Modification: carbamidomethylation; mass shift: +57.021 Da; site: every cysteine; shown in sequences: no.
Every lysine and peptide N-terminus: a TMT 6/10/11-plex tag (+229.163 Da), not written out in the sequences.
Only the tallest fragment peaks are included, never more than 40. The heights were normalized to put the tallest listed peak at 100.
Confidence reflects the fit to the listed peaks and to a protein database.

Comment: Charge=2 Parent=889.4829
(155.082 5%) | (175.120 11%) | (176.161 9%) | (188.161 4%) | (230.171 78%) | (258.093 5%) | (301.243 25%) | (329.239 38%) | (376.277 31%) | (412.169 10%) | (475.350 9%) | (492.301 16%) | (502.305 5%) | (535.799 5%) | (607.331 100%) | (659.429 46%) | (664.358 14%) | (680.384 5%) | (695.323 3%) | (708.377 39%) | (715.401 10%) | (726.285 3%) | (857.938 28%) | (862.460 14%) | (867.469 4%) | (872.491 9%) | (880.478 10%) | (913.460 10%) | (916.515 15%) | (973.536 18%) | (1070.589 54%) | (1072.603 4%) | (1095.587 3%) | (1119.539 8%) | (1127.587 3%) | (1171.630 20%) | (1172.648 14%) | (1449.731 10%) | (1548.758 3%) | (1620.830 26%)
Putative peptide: VYDTPGPCPSVK
Probability: 99%
Alternative assignments: none close
Intensity explained: 77%
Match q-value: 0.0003
Protein match: Titin (TTN, Q8WZ42)
Taxon: Homo sapiens
Annotation:
- b3+, 607.331
- whole tag, 230.171
- y8+, 1070.589
- y4+, 659.429
- b4+, 708.377
- b1+, 329.239
- y1+, 376.277
- a1+, 301.243
- y9+, 1171.630
- y7+, 973.536
- b2+, 492.301
- y6+, 916.515
- b6+, 862.460
- y11+, 1449.731
- parent-H2O++, 880.478
- internal PGPC, 412.169
- y2+, 475.350
- b8+, 1119.539
- internal PG, 155.082
- a4+, 680.384
- y8++, 535.799
- internal PC, 258.093

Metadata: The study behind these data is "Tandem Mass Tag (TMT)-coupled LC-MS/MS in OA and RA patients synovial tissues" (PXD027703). The sample derives from Homo sapiens. Experimental condition: run type: fraction series; material: synovial tissue; mixed groups: rheumatoid arthritis pools and osteoarthritis pools; extract: high pH reversed-phase peptide fraction. Digestion of the proteins employed trypsin. Mass spectrometer: Q Exactive. Fragmentation method: HCD.